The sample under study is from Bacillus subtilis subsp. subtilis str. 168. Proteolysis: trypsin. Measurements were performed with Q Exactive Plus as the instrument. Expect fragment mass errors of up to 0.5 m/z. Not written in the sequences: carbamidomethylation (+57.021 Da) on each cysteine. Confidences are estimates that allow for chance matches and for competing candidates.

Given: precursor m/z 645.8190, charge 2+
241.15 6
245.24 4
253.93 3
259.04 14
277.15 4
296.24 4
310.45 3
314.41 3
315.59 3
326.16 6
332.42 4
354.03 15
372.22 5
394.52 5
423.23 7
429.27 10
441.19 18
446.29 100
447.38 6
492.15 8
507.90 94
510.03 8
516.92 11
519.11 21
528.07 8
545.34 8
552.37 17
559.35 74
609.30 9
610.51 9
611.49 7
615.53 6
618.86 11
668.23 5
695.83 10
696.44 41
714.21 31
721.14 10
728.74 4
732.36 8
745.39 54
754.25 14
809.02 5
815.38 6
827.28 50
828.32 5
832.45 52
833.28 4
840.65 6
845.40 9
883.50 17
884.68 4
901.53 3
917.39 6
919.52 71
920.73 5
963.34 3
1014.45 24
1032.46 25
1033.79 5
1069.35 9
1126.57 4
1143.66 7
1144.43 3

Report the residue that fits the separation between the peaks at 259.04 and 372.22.
The observed gap, 113.18, agrees with the residue mass of leucine or isoleucine (L/I), 113.08.

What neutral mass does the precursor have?
Using (m/z − 1.00728) × 2, the mass is 1289.623 Da.

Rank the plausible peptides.
* EEISSWINQGK (99%)

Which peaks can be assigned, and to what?
| m/z | ion |
|---|---|
| 241.15 | b2-H2O |
| 259.04 | b2 |
| 354.03 | b3-H2O |
| 372.22 | b3 |
| 429.27 | y4-NH3 |
| 441.19 | b4-H2O |
| 446.29 | y4 |
| 447.38 | y4 iso1 |
| 507.90 | y9-H2O++ |
| 516.92 | y9++ |
| 559.35 | y5 |
| 732.36 | b6 |
| 745.39 | y6 |
| 815.38 | y7-NH3 |
| 832.45 | y7 |
| 833.28 | y7 iso1 |
| 845.40 | b7 |
| 901.53 | y8-H2O |
| 919.52 | y8 |
| 1014.45 | y9-H2O |
| 1032.46 | y9 |
| 1126.57 | b10-H2O |
| 1143.66 | y10-H2O |

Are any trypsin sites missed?
Zero missed sites.

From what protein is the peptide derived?
Arabinose metabolism transcriptional repressor (araR, P96711), residues 10 to 20.